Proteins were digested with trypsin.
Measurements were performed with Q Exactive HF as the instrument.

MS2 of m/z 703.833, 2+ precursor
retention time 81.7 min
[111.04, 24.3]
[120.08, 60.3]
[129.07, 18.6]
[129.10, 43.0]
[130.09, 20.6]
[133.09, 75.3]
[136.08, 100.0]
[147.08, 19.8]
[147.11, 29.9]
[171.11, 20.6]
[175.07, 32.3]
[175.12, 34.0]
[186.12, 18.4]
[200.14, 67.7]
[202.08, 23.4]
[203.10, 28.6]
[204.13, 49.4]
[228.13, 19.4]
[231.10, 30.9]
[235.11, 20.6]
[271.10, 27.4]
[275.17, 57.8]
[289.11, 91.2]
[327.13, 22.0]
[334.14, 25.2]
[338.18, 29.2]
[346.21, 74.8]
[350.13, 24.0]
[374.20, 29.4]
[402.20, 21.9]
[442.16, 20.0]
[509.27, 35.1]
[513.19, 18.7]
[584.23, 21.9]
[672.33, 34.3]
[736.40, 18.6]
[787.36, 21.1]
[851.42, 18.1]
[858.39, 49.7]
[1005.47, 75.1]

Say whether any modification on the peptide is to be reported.
No reportable modification.

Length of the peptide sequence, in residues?
13 amino acid residues.

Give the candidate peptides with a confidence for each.
1) SSNIFADYYAAGK (0.99)

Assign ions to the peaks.
120.08 F immonium, 129.07 int AG, 129.10 y1-H2O, 130.09 y1-NH3, 136.08 Y immonium, 147.08 a2, 147.11 y1, 175.07 b2, 186.12 y2-H2O, 200.14 int NI-CO, 202.08 int SN, 204.13 y2, 228.13 int NI, 235.11 int YA, 271.10 b3-H2O, 275.17 y3, 289.11 b3, 327.13 int YY, 334.14 int FAD, 346.21 y4, 350.13 int ADY, 374.20 a4, 402.20 b4, 442.16 int DYY, 509.27 y5, 513.19 int ADYY, 672.33 y6, 787.36 y7, 858.39 y8, 1005.47 y9

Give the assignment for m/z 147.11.
m/z 147.11 = y1; the last residue (K), charge 1+.

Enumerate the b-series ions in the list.
b2, b3 and b4.